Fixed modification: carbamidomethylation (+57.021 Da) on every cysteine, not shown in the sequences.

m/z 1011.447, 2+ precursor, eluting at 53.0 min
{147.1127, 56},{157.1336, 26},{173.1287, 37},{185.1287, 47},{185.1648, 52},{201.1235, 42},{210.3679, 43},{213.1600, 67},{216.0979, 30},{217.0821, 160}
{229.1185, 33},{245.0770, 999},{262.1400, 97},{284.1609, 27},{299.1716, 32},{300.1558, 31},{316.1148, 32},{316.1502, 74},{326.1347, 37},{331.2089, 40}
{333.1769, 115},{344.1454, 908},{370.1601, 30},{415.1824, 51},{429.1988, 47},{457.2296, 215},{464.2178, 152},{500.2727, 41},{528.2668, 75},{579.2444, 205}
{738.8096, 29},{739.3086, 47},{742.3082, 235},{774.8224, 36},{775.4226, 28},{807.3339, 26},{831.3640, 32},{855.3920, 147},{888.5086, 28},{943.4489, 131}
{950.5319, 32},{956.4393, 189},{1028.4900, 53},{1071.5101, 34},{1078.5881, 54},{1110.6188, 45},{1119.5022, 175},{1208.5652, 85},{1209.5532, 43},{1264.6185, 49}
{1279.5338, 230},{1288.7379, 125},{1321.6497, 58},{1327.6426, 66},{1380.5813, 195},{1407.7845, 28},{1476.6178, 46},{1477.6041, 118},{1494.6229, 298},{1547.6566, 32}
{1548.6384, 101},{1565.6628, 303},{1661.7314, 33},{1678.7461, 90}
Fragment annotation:
  147.1127 y_1+
  157.1336 int LA-CO
  185.1287 int LA
  185.1648 int VL-CO
  201.1235 int EV-CO
  213.1600 int VL
  216.0979 int NT
  217.0821 a_2+
  229.1185 int EV
  245.0770 b_2+
  262.1400 y_2+
  299.1716 int LAN
  316.1502 a_3+
  326.1347 b_3-H2O+
  333.1769 y_3+
  344.1454 b_3+
  457.2296 b_4+
  464.2178 y_4+
  500.2727 a_5+
  528.2668 b_5+
  579.2444 y_5+
  738.8096 y_12-H2O++
  739.3086 y_12-NH3++
  742.3082 y_6+
  774.8224 y_13-NH3++
  831.3640 y_14-NH3++
  855.3920 y_7+
  956.4393 y_8+
  1119.5022 y_9+
  1279.5338 y_10+
  1380.5813 y_11+
  1476.6178 y_12-H2O+
  1477.6041 y_12-NH3+
  1494.6229 y_12+
  1547.6566 y_13-H2O+
  1548.6384 y_13-NH3+
  1565.6628 y_13+
  1661.7314 y_14-NH3+
  1678.7461 y_14+
Proposed peptides: {"DEVLANTCYTLYDMADK": 0.99}
Monoisotopic mass: 2020.8758 Da
Bonds covered: 15 of 16
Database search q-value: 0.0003
Protein: Glutamate decarboxylase (gad, P73043)
Residues: 384-400
Species: Synechocystis sp.

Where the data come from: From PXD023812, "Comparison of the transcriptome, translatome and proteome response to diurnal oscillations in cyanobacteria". This sample is of Synechocystis sp. PCC 6803 substr. GT-I origin. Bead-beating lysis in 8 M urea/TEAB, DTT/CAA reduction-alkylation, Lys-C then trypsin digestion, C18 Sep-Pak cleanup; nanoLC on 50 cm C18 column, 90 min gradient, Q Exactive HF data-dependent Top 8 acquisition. Sample conditions: strain: PCC 6803 substrain GT-I; material: cells; medium: BG-11; setting: turbidostat photobioreactor, artificial day-night light regime, 7% CO2. Protease: trypsin. Precursors were fragmented using HCD; instrument: Q Exactive HF.